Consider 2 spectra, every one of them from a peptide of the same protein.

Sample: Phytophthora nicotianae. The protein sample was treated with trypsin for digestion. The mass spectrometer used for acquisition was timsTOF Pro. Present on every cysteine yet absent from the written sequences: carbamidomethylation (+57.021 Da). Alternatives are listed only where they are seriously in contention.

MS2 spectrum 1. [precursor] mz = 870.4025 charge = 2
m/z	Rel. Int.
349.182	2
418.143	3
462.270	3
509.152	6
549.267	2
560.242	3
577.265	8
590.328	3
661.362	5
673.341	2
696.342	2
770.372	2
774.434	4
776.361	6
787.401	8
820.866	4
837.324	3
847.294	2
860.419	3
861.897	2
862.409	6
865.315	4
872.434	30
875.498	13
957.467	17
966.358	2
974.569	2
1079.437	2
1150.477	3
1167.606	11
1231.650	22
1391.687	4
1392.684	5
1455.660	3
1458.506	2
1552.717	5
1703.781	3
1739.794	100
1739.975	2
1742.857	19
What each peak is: y(3) +SSR (349.182), y(4) +I (462.270), y(5) +Q (590.328), y(6) +A (661.362), y(8) +TL (875.498), y(9) +V (974.569), y(11) +PC (1231.650), y(12) +C (1391.687), y(12)++ (696.342), y(13)++ +C (776.361), b(4) (509.152), b(7) +PCV (865.315), b(8) +T (966.358), b(9) +L (1079.437), b(10) +A (1150.477), b(7)-H2O (847.294), precursor-NH3++ (861.897), precursor (1739.794), y(12) M+1 (1392.684)
Putative IDs:
1) TSCCPCVTLAQISSR (almost certain)

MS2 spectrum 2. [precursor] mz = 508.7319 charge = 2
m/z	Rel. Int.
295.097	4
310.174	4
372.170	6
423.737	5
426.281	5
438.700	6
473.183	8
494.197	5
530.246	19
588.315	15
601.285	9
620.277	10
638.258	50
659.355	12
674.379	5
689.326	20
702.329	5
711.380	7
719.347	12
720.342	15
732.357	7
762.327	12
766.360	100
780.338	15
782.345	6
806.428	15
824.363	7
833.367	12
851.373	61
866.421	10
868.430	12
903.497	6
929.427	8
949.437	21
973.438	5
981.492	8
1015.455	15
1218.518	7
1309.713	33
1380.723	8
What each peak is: y(6) (638.258), y(7) +K (766.360), y(8) +Y (929.427), b(7) (780.338), b(8) +A (851.373), b(7)-H2O (762.327), b(8)-H2O (833.367), int PGSCA (473.183)
Putative IDs:
1) SYKPGSCAF (almost certain)

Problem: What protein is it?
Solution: PLANT CADMIUM RESISTANCE 3 protein (AM587_10014903, W2JK00).

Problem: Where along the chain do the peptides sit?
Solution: TSCCPCVTLAQISSR (54-68), SYKPGSCAF (140-148).

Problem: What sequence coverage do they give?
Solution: They cover 24 of 160 residues (15%).